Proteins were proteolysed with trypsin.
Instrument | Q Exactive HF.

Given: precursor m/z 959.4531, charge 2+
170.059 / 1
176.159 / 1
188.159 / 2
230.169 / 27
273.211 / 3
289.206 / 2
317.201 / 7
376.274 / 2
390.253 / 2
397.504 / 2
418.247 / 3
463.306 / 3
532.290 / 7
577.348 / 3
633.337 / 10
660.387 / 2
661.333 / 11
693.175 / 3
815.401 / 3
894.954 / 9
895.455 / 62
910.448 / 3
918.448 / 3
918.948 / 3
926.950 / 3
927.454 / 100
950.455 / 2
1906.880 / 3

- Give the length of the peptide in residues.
  Number of residues: 12.

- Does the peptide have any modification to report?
  Yes, namely a TMT 6/10/11-plex tag on the N-terminus, oxidation on M6, oxidation on M9 and a TMT 6/10/11-plex tag on K12.

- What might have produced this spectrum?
  1. (+229.16)-STNEAM(+15.99)EWM(+15.99)NSK(+229.16): 99%

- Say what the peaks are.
  y1 = 376.27, y2 = 463.31, y3 = 577.35, b1 = 317.20, b2 = 418.25, b3 = 532.29, b4 = 661.33, y4-CH4SO = 660.39, b6-CH4SO = 815.40, a1 = 289.21, a2 = 390.25, a4 = 633.34, precursor-CH4SO++ = 927.45, precursor-H2O++ = 950.46, intact tag = 230.17

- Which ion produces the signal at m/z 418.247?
  The ion observed at m/z 418.247 is b2. It represents the first 2 residues (ST), charge 1+.

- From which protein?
  Heat shock 70 kDa protein 4 (Hspa4, Q61316, Mus musculus), residues 738 to 749 (other genes whose proteins hold it: 1).

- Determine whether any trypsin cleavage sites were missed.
  Missed cleavages: none.